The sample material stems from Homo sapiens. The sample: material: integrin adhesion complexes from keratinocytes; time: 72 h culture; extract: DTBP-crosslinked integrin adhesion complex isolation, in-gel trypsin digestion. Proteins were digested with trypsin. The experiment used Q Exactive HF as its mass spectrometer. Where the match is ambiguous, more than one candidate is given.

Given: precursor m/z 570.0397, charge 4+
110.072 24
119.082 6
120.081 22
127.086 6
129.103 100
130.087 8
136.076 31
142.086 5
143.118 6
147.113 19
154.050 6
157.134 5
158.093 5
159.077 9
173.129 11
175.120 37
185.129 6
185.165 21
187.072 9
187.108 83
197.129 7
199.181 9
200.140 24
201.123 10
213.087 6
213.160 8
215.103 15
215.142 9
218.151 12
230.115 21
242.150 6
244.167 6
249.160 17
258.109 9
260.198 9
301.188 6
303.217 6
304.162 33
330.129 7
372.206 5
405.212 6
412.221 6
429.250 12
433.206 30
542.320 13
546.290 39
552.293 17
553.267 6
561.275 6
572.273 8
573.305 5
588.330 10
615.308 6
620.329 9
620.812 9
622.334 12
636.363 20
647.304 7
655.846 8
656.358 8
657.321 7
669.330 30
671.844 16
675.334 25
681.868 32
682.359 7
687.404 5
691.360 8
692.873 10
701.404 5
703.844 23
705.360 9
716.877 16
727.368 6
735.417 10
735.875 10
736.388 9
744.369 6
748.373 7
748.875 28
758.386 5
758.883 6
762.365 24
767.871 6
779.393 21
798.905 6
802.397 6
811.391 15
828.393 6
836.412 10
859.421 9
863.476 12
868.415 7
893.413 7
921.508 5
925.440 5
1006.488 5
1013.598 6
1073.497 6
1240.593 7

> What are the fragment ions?
158.093 [y1-NH3], 175.120 [y1], 200.140 [b2], 301.188 [b3], 304.162 [y2], 372.206 [b7++], 412.221 [b4-NH3], 429.250 [b4], 433.206 [y3], 546.290 [y4], 647.304 [y10++], 657.321 [y5-H2O], 671.844 [y11-CH4SO++], 675.334 [y5], 692.873 [b12++], 703.844 [y11++], 735.875 [y12-CH4SO++], 762.365 [y6], 767.871 [y12++], 779.393 [y13-CH4SO++], 811.391 [y13++], 836.412 [y14-CH4SO++], 868.415 [y14++], 893.413 [y7], 1073.497 [y9-CH4SO]

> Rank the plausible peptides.
AKTQINSQLRPM[+15.9949]MSELEER
Conf.: 0.98
Other possibilities: nothing close

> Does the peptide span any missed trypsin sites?
1 left uncut: after K2.